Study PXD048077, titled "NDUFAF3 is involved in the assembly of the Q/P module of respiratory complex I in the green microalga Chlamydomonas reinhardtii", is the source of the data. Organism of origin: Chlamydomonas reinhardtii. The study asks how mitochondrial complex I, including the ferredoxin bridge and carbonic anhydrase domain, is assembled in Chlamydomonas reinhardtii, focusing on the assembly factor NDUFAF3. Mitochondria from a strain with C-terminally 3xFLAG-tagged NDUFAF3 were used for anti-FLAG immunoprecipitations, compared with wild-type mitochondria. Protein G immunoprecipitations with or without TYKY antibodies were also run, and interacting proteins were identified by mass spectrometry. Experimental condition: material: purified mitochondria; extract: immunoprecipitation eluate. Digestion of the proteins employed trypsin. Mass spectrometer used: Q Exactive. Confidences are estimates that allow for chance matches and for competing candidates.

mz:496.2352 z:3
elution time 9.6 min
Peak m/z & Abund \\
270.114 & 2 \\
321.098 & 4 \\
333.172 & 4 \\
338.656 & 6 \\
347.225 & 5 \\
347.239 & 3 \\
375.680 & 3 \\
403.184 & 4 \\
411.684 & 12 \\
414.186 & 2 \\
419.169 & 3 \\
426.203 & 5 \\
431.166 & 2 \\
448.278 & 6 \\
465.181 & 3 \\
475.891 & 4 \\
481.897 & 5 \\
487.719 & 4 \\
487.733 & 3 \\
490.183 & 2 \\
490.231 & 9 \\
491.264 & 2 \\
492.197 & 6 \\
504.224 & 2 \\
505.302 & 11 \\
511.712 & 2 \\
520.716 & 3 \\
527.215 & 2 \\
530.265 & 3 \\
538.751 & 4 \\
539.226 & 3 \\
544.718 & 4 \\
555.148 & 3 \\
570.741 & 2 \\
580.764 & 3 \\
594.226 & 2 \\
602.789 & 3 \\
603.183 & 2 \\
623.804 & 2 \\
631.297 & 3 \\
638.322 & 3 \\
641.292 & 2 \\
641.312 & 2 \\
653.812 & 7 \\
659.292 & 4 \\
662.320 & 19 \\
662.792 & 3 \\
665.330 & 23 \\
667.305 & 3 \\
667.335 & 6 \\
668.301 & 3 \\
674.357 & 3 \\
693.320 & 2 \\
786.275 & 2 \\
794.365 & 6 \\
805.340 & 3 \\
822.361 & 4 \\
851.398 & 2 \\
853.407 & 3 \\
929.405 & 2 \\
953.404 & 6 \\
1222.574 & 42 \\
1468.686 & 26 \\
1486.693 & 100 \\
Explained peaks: y3 +LSK (347.225), y4 +T (448.278), y5 +G (505.302), y6 +C(+57.02) (665.330), y6^2 (333.172), y7 +E (794.365), y8 +G (851.398), y8^2 (426.203), y11 +KQD (1222.574), y12^2 +T (662.320), b6 (693.320), b7 +E (822.361), b7^2 (411.684), b10^2 +C(+57.02)GT (570.741), y10-NH3^2 (539.226), y11-H2O^2 (602.789), y12-NH3^2 (653.812), b6-NH3^2 (338.656), b7-NH3 (805.340), parent-H2O^3 (490.231), parent (1486.693)
Best match: YTKQDGEC(+57.02)GTLSK
How sure: very high, 99%
Calculated mass: 1485.6770 Da | Precursor mass error: +4.6 ppm | Explained intensity: 64% | Cleavages seen: 8 of 12 | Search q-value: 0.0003 | Protein: Filaggrin-2 (FLG2, Q5D862) | Measured neutral mass: 1485.684 Da | Order not fixed by the main ion series: K3-D5, L11-K13